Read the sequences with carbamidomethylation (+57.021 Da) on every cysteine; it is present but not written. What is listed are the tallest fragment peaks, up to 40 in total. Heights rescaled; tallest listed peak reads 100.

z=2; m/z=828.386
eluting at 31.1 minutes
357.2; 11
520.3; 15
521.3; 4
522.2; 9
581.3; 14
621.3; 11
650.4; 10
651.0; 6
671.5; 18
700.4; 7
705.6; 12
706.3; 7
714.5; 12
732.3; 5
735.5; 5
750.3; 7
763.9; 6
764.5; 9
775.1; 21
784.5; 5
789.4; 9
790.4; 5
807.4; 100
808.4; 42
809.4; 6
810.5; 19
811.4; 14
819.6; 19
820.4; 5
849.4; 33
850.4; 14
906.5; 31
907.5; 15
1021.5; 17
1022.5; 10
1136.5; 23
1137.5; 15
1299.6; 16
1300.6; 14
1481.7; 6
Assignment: (ac)-SVQYDDVPEYKDR
Assignment confidence: 85%
Modified residues: acetylation on the N-terminus; Bond coverage: 9 of 12; Neutral mass: 1654.757 Da; Residues the ladder does not order: P8-E9, Y10-D12
Ions assigned:
357.2; 11 [b3]
520.3; 15 [b4]
521.3; 4 [b4 isotope]
522.2; 9 [unassigned]
581.3; 14 [y4]
621.3; 11 [unassigned]
650.4; 10 [y10^2+]
651.0; 6 [unassigned]
671.5; 18 [unassigned]
700.4; 7 [unassigned]
705.6; 12 [unassigned]
706.3; 7 [unassigned]
714.5; 12 [y11^2+]
732.3; 5 [b6-H2O]
735.5; 5 [unassigned]
750.3; 7 [b6]
763.9; 6 [y12^2+]
764.5; 9 [unassigned]
775.1; 21 [unassigned]
784.5; 5 [unassigned]
789.4; 9 [y6-H2O]
790.4; 5 [unassigned]
807.4; 100 [y6]
808.4; 42 [y6 isotope]
809.4; 6 [unassigned]
810.5; 19 [unassigned]
811.4; 14 [unassigned]
819.6; 19 [prec-H2O^2+]
820.4; 5 [unassigned]
849.4; 33 [b7]
850.4; 14 [b7 isotope]
906.5; 31 [y7]
907.5; 15 [y7 isotope]
1021.5; 17 [y8]
1022.5; 10 [y8 isotope]
1136.5; 23 [y9]
1137.5; 15 [y9 isotope]
1299.6; 16 [y10]
1300.6; 14 [y10 isotope]
1481.7; 6 [b12]

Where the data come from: Synthetic tryptic peptides representing human proteins were made in pools of about 1,000 peptides and measured by LC-MS/MS. Runs differ by peptide pool and by fragmentation method (HCD, CID, ETD, EThCD), to build a spectral library for deep-learning spectrum prediction. Sample conditions: run type: standard; material: synthetic tryptic peptide pool. These are CID spectra acquired on Orbitrap Fusion ETD. Fragment m/z values are accurate only to about 0.5. These are synthetic peptides, not a digest.